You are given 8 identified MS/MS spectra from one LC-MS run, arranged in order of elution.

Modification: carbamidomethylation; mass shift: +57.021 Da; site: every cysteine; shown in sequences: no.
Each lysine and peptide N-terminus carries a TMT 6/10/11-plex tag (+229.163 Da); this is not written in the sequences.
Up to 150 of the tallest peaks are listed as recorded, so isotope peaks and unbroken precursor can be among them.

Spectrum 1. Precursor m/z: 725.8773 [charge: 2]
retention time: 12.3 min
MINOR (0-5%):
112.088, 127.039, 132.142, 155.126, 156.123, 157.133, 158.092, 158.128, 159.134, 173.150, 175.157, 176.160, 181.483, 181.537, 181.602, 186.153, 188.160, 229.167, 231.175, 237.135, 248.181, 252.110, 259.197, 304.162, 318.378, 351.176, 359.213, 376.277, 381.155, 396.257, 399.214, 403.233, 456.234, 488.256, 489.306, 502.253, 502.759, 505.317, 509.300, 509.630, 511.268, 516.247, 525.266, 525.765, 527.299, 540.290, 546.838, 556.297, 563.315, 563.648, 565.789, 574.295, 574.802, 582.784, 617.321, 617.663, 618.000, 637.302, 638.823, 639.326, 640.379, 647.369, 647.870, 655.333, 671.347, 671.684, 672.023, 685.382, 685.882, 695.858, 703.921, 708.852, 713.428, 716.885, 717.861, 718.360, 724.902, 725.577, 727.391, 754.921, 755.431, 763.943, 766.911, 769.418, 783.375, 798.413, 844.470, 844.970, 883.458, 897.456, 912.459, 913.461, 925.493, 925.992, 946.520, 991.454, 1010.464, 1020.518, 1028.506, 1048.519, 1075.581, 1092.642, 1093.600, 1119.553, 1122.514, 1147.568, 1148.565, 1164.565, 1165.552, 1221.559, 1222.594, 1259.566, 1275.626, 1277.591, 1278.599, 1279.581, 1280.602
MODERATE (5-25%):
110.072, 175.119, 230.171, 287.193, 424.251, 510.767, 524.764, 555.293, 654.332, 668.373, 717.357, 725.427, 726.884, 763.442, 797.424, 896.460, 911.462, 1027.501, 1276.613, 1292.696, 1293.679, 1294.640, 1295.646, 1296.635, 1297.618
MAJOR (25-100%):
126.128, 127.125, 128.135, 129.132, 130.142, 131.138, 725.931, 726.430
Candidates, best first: {"GHMLENHVER": "firm"}
Stretches of unproven order: none
Explained peaks: 110.072 -> immonium H; 112.088 -> immonium R-NH3; 126.128 -> reporter; 127.125 -> reporter; 128.135 -> reporter; 129.132 -> reporter; 130.142 -> reporter; 131.138 -> reporter; 132.142 -> reporter M+1; 158.092 -> y1-NH3; 175.119 -> y1; 230.171 -> intact tag; 231.175 -> intact tag M+1; 237.135 -> HV internal; 252.110 -> NH internal; 259.197 -> a1; 287.193 -> b1; 304.162 -> y2; 351.176 -> NHV internal; 381.155 -> ENH internal; 396.257 -> a2; 399.214 -> b5++; 403.233 -> y3; 424.251 -> b2; 456.234 -> b6++; 516.247 -> b7-NH3++; 524.764 -> b7++; 525.266 -> b7++ M+1; 525.765 -> b7++ M+2; 527.299 -> a3; 540.290 -> y4; 555.293 -> b3; 556.297 -> b3 M+1; 565.789 -> b8-NH3++; 574.295 -> b8++; 574.802 -> b8++ M+1; 582.784 -> y9++; 637.302 -> y5-NH3; 638.823 -> b9++; 639.326 -> b9++ M+1; 640.379 -> a4; 654.332 -> y5; 655.333 -> y5 M+1; 668.373 -> b4; 717.357 -> precursor-NH3++; 717.861 -> precursor-NH3++ M+1; 718.360 -> precursor-NH3++ M+2; 783.375 -> y6; 797.424 -> b5; 896.460 -> y7; 897.456 -> y7 M+1; 911.462 -> b6; 912.459 -> b6 M+1; 913.461 -> b6 M+2; 1027.501 -> y8; 1028.506 -> y8 M+1; 1048.519 -> b7; 1164.565 -> y9

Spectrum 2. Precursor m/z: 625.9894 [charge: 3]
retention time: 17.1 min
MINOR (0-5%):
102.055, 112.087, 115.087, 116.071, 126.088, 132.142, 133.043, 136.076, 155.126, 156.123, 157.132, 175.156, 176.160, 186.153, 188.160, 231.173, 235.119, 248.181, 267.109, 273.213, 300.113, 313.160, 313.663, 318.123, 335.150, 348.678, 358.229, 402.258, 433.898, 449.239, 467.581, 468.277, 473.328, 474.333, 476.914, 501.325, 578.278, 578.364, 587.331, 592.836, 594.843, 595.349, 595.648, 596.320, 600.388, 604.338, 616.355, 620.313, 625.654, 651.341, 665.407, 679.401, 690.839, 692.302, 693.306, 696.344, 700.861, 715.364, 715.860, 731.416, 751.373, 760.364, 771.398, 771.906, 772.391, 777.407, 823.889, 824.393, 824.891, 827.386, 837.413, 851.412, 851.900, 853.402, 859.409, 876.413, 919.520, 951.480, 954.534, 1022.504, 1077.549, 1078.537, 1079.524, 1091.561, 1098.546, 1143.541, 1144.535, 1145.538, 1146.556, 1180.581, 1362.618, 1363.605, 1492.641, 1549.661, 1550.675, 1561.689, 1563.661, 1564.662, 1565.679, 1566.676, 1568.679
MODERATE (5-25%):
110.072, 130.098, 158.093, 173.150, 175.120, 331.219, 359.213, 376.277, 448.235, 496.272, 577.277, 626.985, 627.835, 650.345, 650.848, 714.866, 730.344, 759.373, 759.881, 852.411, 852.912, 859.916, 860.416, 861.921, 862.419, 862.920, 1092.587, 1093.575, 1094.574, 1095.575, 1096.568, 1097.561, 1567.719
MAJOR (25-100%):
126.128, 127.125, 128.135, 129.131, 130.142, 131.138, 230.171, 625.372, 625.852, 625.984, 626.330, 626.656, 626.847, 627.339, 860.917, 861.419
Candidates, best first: {"EHEAMKDELCR": "firm"}
Stretches of unproven order: none
Explained peaks: 102.055 -> immonium E; 110.072 -> immonium H; 112.087 -> immonium R-NH3; 126.128 -> reporter; 127.125 -> reporter; 128.135 -> reporter; 129.131 -> reporter; 130.142 -> reporter; 131.138 -> reporter; 132.142 -> reporter M+1; 133.043 -> immonium C(cam); 158.093 -> y1-NH3; 175.120 -> y1; 230.171 -> intact tag; 231.173 -> intact tag M+1; 313.160 -> b3++; 313.663 -> b3++ M+1; 318.123 -> y2-NH3; 331.219 -> a1; 335.150 -> y2; 348.678 -> b4++; 359.213 -> b1; 448.235 -> y3; 449.239 -> y3 M+1; 468.277 -> a2; 496.272 -> b2; 577.277 -> y4; 578.278 -> y4 M+1; 592.836 -> b6++; 620.313 -> precursor-NH3+++; 625.984 -> precursor+++; 650.345 -> b7++; 650.848 -> b7++ M+1; 690.839 -> y9++; 692.302 -> y5; 696.344 -> b4; 714.866 -> b8++; 715.364 -> b8++ M+1; 715.860 -> b8++ M+2; 759.373 -> y10++; 759.881 -> y10++ M+1; 771.398 -> b9++; 771.906 -> b9++ M+1; 827.386 -> b5; 851.412 -> b10++; 1180.581 -> y7

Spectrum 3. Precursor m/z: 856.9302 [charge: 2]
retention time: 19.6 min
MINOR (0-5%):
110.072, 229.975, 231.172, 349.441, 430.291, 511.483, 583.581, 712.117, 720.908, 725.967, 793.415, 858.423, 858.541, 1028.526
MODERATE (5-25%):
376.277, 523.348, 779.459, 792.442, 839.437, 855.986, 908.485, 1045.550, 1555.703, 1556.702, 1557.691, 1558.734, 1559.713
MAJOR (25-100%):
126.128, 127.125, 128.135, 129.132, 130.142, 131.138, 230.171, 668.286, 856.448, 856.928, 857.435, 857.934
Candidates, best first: {"YCDHENAAFK": "good"}
Stretches of unproven order: Y1-D3, N6-A8
Explained peaks: 110.072 -> immonium H; 126.128 -> reporter; 127.125 -> reporter; 128.135 -> reporter; 129.132 -> reporter; 130.142 -> reporter; 131.138 -> reporter; 230.171 -> intact tag; 231.172 -> intact tag M+1; 376.277 -> y1; 523.348 -> y2; 668.286 -> b3; 779.459 -> y5; 856.928 -> precursor++; 857.435 -> precursor++ M+1; 857.934 -> precursor++ M+2; 908.485 -> y6; 1028.526 -> y7-NH3; 1045.550 -> y7

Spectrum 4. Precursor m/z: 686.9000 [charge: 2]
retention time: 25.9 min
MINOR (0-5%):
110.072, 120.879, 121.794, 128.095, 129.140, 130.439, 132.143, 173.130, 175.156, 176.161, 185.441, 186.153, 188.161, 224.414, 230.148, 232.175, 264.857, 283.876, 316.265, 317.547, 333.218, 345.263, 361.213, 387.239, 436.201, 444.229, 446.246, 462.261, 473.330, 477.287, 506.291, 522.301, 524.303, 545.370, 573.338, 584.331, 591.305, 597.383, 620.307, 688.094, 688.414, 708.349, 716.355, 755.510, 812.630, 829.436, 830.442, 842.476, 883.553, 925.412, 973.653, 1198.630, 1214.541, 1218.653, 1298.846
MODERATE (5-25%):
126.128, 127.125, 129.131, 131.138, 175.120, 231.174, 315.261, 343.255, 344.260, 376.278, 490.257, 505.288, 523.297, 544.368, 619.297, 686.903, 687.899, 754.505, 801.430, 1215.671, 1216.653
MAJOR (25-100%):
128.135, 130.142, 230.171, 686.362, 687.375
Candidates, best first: {"MEEPLPAK": "firm"}
Stretches of unproven order: P6-A7
Explained peaks: 126.128 -> reporter; 127.125 -> reporter; 128.135 -> reporter; 129.131 -> reporter; 129.140 -> reporter; 130.142 -> reporter; 131.138 -> reporter; 132.143 -> reporter M+1; 230.171 -> intact tag; 231.174 -> intact tag M+1; 232.175 -> intact tag M+2; 333.218 -> a1; 361.213 -> b1; 376.278 -> y1; 462.261 -> a2; 490.257 -> b2; 544.368 -> y3; 545.370 -> y3 M+1; 591.305 -> a3; 619.297 -> b3; 686.903 -> precursor++; 716.355 -> b4; 754.505 -> y5; 755.510 -> y5 M+1; 829.436 -> b5; 830.442 -> b5 M+1; 883.553 -> y6

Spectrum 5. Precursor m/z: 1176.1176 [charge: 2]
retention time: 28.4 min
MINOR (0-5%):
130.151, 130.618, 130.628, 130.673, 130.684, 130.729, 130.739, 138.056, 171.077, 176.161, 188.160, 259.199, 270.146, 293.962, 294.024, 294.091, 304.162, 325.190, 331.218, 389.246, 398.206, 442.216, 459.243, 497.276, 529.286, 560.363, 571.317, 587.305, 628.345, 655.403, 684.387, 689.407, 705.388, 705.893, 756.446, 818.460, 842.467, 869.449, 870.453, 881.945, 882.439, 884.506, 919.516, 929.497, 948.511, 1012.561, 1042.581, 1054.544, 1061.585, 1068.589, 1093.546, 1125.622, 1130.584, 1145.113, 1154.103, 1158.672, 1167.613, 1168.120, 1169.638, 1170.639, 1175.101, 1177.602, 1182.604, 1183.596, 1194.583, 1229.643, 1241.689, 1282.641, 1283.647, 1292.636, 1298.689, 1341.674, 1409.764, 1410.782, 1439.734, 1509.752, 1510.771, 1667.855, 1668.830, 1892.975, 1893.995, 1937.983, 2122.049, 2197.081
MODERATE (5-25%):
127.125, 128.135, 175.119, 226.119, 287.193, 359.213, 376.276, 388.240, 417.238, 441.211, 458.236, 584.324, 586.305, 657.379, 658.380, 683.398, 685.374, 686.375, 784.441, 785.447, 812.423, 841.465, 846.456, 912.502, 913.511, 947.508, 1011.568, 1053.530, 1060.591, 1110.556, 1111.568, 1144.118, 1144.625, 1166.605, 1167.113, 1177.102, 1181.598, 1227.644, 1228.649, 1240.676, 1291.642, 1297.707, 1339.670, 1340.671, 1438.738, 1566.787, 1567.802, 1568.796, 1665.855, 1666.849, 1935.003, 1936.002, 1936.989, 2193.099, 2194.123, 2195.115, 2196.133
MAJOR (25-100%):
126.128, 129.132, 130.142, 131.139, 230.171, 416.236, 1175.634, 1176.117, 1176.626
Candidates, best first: {"EPQVYTLPPSQEEM[Oxidation]TK": "good"}
Stretches of unproven order: P2-Q3, P9-T15
Explained peaks: 126.128 -> reporter; 127.125 -> reporter; 128.135 -> reporter; 129.132 -> reporter; 130.142 -> reporter; 131.139 -> reporter; 230.171 -> intact tag; 331.218 -> a1; 359.213 -> b1; 376.276 -> y1; 560.363 -> y3-CH4SO; 584.324 -> b3; 655.403 -> a4; 683.398 -> b4; 689.407 -> y4-CH4SO; 818.460 -> a5; 846.456 -> b5; 919.516 -> a6; 929.497 -> b6-H2O; 947.508 -> b6; 948.511 -> b6 M+1; 1042.581 -> b7-H2O; 1060.591 -> b7; 1130.584 -> y8-CH4SO; 1144.118 -> precursor-CH4SO++; 1144.625 -> precursor-CH4SO++ M+1; 1176.117 -> precursor++; 1176.626 -> precursor++ M+1; 1194.583 -> y8; 1227.644 -> y9-CH4SO; 1228.649 -> y9-CH4SO M+1; 1229.643 -> y9-CH4SO M+2; 1291.642 -> y9; 1292.636 -> y9 M+1; 1668.830 -> y12

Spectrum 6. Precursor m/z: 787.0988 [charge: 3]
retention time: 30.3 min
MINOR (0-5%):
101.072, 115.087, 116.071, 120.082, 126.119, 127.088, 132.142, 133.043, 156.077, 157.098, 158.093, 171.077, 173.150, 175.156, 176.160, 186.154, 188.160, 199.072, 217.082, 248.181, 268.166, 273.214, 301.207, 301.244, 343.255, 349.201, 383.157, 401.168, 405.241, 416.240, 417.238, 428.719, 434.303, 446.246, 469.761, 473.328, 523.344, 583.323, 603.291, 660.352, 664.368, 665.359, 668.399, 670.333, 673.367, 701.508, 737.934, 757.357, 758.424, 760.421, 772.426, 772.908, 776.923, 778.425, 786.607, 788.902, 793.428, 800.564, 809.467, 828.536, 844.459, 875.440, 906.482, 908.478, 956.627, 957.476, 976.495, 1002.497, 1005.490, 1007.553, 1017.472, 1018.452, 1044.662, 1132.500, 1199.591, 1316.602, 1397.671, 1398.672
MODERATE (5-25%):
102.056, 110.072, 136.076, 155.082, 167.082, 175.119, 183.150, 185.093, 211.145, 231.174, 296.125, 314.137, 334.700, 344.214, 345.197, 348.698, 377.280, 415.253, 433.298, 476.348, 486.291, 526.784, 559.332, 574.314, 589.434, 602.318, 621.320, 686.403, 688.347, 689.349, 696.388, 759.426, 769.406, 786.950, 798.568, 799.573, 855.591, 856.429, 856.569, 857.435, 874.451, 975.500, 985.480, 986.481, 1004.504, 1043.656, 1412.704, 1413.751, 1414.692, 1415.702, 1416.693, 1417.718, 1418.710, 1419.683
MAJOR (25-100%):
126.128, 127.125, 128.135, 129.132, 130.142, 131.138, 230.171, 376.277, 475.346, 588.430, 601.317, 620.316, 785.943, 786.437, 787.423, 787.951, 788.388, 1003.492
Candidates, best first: {"NAADSVSEPSESTGPIIVK": "firm"}
Stretches of unproven order: V6-S7, P9-T13, P15-I16
Explained peaks: 102.056 -> immonium E; 126.119 -> reporter; 126.128 -> reporter; 127.125 -> reporter; 128.135 -> reporter; 129.132 -> reporter; 130.142 -> reporter; 131.138 -> reporter; 132.142 -> reporter M+1; 230.171 -> intact tag; 231.174 -> intact tag M+1; 268.166 -> GPI internal; 296.125 -> SEP-H2O internal; 314.137 -> SEP internal; 344.214 -> b1; 376.277 -> y1; 377.280 -> y1 M+1; 401.168 -> SEPS internal; 415.253 -> b2; 475.346 -> y2; 476.348 -> y2 M+1; 486.291 -> b3; 588.430 -> y3; 589.434 -> y3 M+1; 601.317 -> b4; 602.318 -> b4 M+1; 660.352 -> a5; 670.333 -> b5-H2O; 688.347 -> b5; 689.349 -> b5 M+1; 769.406 -> b6-H2O; 778.425 -> y13-NH3++; 798.568 -> y5; 799.573 -> y5 M+1; 855.591 -> y6; 874.451 -> b7; 975.500 -> a8; 976.495 -> a8 M+1; 985.480 -> b8-H2O; 986.481 -> b8-H2O M+1; 1003.492 -> b8; 1004.504 -> b8 M+1

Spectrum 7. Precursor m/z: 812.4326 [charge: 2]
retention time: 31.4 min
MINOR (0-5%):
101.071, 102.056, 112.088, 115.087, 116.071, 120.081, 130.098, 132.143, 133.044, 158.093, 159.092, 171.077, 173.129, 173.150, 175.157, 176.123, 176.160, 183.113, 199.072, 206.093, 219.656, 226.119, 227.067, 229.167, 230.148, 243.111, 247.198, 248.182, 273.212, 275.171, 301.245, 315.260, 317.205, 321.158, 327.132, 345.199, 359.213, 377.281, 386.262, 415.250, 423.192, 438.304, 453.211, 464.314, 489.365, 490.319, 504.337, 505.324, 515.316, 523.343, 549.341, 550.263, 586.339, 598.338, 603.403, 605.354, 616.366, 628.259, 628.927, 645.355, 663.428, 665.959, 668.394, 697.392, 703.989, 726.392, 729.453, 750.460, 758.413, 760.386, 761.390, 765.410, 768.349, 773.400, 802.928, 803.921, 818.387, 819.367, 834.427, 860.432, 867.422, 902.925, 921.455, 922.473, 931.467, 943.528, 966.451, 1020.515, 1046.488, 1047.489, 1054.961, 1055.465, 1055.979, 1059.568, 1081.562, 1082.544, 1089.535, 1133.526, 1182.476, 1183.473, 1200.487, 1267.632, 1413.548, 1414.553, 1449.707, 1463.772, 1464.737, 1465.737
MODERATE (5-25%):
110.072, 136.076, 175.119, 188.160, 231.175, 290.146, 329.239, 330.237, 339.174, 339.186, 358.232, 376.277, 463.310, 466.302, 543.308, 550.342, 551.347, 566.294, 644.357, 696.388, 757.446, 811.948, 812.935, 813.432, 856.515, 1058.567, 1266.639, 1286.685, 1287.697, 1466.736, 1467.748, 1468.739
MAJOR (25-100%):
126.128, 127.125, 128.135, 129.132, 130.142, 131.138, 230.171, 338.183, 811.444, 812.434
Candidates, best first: {"QGQTLVSDIDYR": "firm"}
Stretches of unproven order: none
Explained peaks: 101.071 -> immonium Q; 112.088 -> immonium R-NH3; 126.128 -> reporter; 127.125 -> reporter; 128.135 -> reporter; 129.132 -> reporter; 130.142 -> reporter; 131.138 -> reporter; 132.143 -> reporter M+1; 136.076 -> immonium Y; 158.093 -> y1-NH3; 175.119 -> y1; 176.123 -> y1 M+1; 230.171 -> intact tag; 231.175 -> intact tag M+1; 321.158 -> y2-NH3; 330.237 -> a1; 338.183 -> y2; 339.186 -> y2 M+1; 358.232 -> b1; 415.250 -> b2; 453.211 -> y3; 515.316 -> a3; 543.308 -> b3; 566.294 -> y4; 616.366 -> a4; 644.357 -> b4; 645.355 -> b4 M+1; 757.446 -> b5; 768.349 -> y6; 803.921 -> precursor-NH3++; 812.434 -> precursor++; 812.935 -> precursor++ M+1; 813.432 -> precursor++ M+2; 856.515 -> b6; 867.422 -> y7; 943.528 -> b7; 1058.567 -> b8; 1059.568 -> b8 M+1; 1081.562 -> y9; 1266.639 -> y11; 1286.685 -> b10; 1287.697 -> b10 M+1

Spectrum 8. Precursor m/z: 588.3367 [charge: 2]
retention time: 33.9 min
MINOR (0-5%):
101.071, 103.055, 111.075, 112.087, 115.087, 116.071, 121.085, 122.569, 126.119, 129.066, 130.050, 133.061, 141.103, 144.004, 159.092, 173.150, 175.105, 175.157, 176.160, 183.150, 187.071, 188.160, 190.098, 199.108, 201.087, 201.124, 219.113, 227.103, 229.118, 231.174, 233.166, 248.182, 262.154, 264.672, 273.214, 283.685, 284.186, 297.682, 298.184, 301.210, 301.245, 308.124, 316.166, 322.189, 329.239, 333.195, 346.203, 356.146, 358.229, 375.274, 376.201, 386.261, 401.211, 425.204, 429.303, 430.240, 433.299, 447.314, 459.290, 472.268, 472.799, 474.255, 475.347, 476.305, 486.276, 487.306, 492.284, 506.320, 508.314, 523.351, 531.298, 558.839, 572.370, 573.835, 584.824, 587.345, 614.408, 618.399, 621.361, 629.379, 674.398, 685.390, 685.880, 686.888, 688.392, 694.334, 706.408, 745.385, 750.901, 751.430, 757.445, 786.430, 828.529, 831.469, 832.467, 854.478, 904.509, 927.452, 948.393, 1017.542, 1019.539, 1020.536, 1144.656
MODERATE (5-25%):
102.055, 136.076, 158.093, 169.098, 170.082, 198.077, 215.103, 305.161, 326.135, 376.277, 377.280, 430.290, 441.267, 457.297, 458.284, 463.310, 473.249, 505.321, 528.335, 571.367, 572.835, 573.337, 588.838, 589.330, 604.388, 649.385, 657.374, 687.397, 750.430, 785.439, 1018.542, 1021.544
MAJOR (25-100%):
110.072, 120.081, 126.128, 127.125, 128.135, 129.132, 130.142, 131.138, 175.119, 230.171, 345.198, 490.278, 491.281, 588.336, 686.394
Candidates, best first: {"DIIDPAFR": "firm"}
Stretches of unproven order: P5-A6
Explained peaks: 112.087 -> immonium R-NH3; 120.081 -> immonium F; 121.085 -> immonium F M+1; 126.119 -> reporter; 126.128 -> reporter; 127.125 -> reporter; 128.135 -> reporter; 129.132 -> reporter; 130.142 -> reporter; 131.138 -> reporter; 141.103 -> PA-CO internal; 158.093 -> y1-NH3; 169.098 -> PA internal; 175.119 -> y1; 201.124 -> ID-CO internal; 219.113 -> AF internal; 229.118 -> ID internal; 230.171 -> intact tag; 231.174 -> intact tag M+1; 305.161 -> y2-NH3; 316.166 -> PAF internal; 322.189 -> y2; 345.198 -> b1; 346.203 -> b1 M+1; 376.201 -> y3-NH3; 430.290 -> a2; 458.284 -> b2; 459.290 -> b2 M+1; 472.268 -> y4-H2O; 473.249 -> y4-NH3; 474.255 -> y4-NH3 M+1; 490.278 -> y4; 491.281 -> y4 M+1; 492.284 -> y4 M+2; 571.367 -> b3; 572.370 -> b3 M+1; 588.336 -> precursor++; 588.838 -> precursor++ M+1; 686.394 -> b4; 687.397 -> b4 M+1; 831.469 -> y7; 832.467 -> y7 M+1; 854.478 -> b6

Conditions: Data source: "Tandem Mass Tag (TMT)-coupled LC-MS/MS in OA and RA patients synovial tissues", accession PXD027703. Sample: Homo sapiens. Recorded for this sample: run type: fraction series; material: synovial tissue; mixed groups: rheumatoid arthritis pools and osteoarthritis pools; extract: high pH reversed-phase peptide fraction. Proteins were digested with trypsin. The fragmentation method was HCD, and the measurements were made on Q Exactive.